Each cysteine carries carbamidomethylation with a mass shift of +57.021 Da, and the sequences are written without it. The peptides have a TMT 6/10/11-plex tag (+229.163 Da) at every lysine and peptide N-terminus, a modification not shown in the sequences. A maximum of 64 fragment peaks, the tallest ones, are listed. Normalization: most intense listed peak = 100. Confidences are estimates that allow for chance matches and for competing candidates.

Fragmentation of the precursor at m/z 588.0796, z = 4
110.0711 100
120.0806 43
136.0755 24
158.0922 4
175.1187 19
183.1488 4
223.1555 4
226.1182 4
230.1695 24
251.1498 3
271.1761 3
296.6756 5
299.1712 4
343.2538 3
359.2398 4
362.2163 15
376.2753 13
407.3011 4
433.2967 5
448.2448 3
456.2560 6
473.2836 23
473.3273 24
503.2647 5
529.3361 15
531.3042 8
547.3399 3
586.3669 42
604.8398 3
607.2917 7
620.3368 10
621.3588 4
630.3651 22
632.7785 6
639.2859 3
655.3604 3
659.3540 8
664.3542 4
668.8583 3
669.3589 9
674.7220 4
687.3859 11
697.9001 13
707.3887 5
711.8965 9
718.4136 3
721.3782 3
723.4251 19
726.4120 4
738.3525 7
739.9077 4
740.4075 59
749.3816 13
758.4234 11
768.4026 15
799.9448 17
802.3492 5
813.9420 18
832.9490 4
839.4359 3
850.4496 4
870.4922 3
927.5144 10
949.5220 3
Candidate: LLKEDDSYGFHLNAIR
P(correct): 0.99
Elemental formula: C101[13C]8H171N25[15N]2O30
Matched intensity: 66%
Bonds covered: 11 of 15
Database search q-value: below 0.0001
Taxon: Mus musculus
Assigned peaks:
* 110.0711 = immonium H
* 740.4075 = b9++
* 120.0806 = immonium F
* 586.3669 = y5
* 136.0755 = immonium Y
* 230.1695 = whole tag
* 473.2836 = y4
* 630.3651 = b7++
* 175.1187 = y1
* 723.4251 = y6
* 813.9420 = b10++
* 362.2163 = y6++
* 529.3361 = b5++
* 927.5144 = y8
* 711.8965 = b8++
* 456.2560 = y4-NH3
* 359.2398 = y3
* 299.1712 = LNA internal
* 158.0922 = y1-NH3
* 621.3588 = b7-H2O++
* 407.3011 = b3++
* 664.3542 = b13+++
* 223.1555 = HL-CO internal
* 251.1498 = HL internal
* 343.2538 = b1
* 870.4922 = y7
* 271.1761 = y2-NH3

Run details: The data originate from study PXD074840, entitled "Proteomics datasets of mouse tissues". Sample species: Mus musculus. Conditions of this sample: strain: C57BL/6N; sex: male and female mixed in TMT set. Cleaved with trypsin. Recorded with HCD fragmentation (instrument: Orbitrap Exploris 240).